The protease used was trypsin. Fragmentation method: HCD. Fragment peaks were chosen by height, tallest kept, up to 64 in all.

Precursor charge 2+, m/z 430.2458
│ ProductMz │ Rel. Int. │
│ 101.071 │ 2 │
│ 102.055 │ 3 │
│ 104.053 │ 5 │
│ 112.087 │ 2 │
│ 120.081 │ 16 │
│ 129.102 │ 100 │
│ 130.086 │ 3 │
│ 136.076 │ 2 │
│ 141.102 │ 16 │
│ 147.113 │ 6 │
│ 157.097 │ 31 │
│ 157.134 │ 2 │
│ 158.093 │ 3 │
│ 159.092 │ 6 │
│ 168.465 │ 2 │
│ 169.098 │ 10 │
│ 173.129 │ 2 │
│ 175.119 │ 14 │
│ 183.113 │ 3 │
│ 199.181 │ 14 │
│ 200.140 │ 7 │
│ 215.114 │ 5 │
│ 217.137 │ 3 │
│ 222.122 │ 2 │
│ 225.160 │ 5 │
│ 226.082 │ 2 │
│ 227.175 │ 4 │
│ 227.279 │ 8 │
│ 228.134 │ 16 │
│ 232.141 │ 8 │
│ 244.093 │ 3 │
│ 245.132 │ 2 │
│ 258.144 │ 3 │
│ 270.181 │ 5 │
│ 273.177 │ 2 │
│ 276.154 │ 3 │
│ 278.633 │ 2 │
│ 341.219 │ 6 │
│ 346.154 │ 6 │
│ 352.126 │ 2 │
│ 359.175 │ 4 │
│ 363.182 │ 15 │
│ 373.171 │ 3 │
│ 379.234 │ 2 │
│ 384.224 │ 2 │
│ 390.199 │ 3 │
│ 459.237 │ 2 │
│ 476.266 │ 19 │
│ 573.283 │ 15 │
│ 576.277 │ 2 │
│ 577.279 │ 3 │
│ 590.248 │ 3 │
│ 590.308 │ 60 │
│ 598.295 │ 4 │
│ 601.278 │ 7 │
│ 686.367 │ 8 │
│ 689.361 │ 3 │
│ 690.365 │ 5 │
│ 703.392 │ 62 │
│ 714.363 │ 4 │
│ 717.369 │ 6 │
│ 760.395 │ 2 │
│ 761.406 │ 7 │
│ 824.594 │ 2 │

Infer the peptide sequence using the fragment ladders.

The precursor ion (m/z 430.2458, charge 2+) has a neutral mass of 858.477 Da.

Start at 19.018 (water plus a proton) and follow the y series from the C-terminus:
y1 175.119: +156.101 = R
y2 232.141: +57.022 = G
y3 363.182: +131.041 = M
y4 476.266: +113.084 = L/I
y5 590.308: +114.042 = N
y6 703.392: +113.084 = L/I
How far from the last y ion to MH+? 156.09 = maybe R, or G + V; order not shown

b ions, from the N-terminus, starting at a proton (1.007):
b ion 157.097: +156.090 = maybe R, or G + V; order not shown
b ion 270.181: +113.084 = L/I
b ion 384.224: +114.043 = N

From these steps alone: (156.090 Da)LNLMGR. Mass does not tell L from I, so L stands for either.

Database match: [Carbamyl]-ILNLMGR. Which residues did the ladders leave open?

[Carbamyl]-I accounts for the 156.090 gap (calc. 156.090).
The whole peptide comes to 858.475 Da, against 858.477 measured.

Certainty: fairly confident
Matched peaks:
mz,ion
175.119,y1
232.141,y2
363.182,y3
476.266,y4
590.308,y5
703.392,y6
157.097,b1
270.181,b2
384.224,b3
158.093,y1-NH3
215.114,y2-NH3
346.154,y3-NH3
459.237,y4-NH3
573.283,y5-NH3
686.367,y6-NH3
129.102,a1
200.140,int(LN-CO)
217.137,int(LM-CO)
228.134,int(LN)
245.132,int(LM)
341.219,int(LNL)
359.175,int(NLM)
104.053,immonium M
112.087,immonium R-NH3